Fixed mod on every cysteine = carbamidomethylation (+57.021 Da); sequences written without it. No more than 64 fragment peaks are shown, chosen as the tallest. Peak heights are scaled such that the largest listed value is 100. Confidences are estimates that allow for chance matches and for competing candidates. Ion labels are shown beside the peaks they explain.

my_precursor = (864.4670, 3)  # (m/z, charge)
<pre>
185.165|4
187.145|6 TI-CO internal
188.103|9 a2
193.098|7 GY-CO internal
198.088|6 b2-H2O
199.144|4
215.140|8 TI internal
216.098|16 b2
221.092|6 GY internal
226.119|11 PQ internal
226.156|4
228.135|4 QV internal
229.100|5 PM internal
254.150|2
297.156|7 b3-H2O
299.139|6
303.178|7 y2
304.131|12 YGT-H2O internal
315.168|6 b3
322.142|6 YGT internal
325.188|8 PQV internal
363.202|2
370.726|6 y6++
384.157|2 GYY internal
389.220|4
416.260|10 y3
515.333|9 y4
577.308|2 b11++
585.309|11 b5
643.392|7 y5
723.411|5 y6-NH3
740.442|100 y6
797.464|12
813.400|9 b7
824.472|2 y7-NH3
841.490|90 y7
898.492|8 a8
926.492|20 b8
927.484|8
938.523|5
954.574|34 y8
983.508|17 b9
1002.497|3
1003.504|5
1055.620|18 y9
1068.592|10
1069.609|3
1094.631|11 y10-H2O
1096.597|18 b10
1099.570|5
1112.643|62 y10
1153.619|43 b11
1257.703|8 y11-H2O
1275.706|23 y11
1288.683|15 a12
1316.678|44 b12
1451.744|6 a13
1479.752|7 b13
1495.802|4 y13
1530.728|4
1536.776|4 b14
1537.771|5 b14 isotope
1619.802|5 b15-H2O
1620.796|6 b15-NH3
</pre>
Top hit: NTVNRPMIGLGYYGTITPQVIQR [99%]
PTMs: none; Theoretical neutral mass: 2590.3690 Da; Mass error: +3.9 ppm; Matched intensity: 90%; Backbone bonds with an ion: 18 of 22; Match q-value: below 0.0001; Protein: Glycine dehydrogenase (decarboxylating) (gcvP, A0AAJ5SK22)

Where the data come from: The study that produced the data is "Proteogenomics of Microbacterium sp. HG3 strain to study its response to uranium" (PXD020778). The analysed material came from Microbacterium sp. Digestion protease: trypsin. Mass spectrometer: Q Exactive HF.